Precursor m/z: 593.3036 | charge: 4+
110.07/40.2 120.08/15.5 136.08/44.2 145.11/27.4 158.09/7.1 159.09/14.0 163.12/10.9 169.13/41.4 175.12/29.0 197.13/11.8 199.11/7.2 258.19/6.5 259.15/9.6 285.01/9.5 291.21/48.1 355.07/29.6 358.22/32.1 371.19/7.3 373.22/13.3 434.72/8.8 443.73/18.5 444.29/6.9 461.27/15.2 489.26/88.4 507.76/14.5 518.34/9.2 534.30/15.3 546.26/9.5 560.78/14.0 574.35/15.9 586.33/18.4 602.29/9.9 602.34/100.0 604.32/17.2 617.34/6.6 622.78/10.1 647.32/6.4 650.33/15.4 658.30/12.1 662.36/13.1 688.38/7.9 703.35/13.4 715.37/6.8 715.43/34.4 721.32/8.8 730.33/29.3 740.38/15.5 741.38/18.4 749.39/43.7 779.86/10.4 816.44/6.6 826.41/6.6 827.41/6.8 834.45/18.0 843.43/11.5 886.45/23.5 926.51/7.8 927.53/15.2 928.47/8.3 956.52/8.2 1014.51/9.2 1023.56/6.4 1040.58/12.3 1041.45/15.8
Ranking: {"(+144.10)-NVMLLPVGSADDGAHSQNEK(+144.10)": "near certain"}
Calculated mass: 2369.1889 Da | Precursor mass error: -1.5 ppm | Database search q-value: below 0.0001 | From protein: Cytosolic non-specific dipeptidase (Cndp2, Q9D1A2) | Taxon: Mus musculus
Assigned peaks: 291.21 (y1+ +K(+144.10)), 534.30 (y3+ +NE), 662.36 (y4+ +Q), 749.39 (y5+ +S), 886.45 (y6+ +H), 443.73 (y6++), 1014.51 (y8+ +GA), 507.76 (y8++), 622.78 (y10++ +DD), 658.30 (y11++ +A), 730.33 (y13++ +GS), 779.86 (y14++ +V), 259.15 (b1+ +(+144.10)-N), 358.22 (b2+ +V), 489.26 (b3+ +M), 602.34 (b4+ +L), 715.43 (b5+ +L), 434.72 (y6-H2O++), 721.32 (y13-H2O++), 461.27 (a3+), 574.35 (a4+), 169.13 (int PV-CO), 197.13 (int PV), 110.07 (immonium H), 145.11 (whole tag)

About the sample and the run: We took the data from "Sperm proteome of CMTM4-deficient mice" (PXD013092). The specimen is from Mus musculus. Proteins were subjected to digestion with trypsin. Analysis was carried out on Q Exactive.